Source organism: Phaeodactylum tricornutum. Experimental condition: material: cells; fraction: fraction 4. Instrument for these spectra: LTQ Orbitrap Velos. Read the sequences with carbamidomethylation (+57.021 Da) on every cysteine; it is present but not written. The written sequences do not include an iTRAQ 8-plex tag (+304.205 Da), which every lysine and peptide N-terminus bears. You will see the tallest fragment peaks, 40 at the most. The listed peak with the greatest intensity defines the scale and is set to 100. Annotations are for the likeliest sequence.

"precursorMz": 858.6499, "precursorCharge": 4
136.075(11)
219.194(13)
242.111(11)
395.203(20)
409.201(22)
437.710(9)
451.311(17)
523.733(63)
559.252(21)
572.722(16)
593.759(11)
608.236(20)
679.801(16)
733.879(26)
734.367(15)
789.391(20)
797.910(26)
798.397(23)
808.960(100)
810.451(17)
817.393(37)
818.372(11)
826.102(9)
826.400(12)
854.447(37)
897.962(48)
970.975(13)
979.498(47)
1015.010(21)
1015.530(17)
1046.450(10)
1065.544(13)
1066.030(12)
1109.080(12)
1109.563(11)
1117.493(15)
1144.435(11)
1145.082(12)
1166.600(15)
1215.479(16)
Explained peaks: nothing assigned
What it could be: none found
Observed mass: 3430.570 Da